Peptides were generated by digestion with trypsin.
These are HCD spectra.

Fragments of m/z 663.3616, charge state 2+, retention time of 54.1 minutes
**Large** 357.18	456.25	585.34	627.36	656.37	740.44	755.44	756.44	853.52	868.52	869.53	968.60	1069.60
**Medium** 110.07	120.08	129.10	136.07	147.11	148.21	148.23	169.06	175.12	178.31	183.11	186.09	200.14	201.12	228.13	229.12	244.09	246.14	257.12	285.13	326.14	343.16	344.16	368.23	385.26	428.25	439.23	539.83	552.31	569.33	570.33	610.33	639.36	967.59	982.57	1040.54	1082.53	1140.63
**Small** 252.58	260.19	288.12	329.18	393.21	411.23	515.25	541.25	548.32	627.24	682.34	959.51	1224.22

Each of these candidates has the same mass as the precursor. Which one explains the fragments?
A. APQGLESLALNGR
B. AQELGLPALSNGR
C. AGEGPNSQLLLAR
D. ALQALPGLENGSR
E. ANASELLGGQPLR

E fits best.

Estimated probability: 0.99
Peak annotations: 169.06: b2-NH3, 175.12: y1, 186.09: b2, 228.13: LGG internal, 257.12: b3, 288.12: ASE internal, 326.14: b4-H2O, 344.16: b4, 368.23: y3-NH3, 385.26: y3, 570.33: y5, 610.33: y6-NH3, 627.36: y6, 682.34: b7-NH3, 740.44: y7, 853.52: y8, 982.57: y9, 1069.60: y10, 1140.63: y11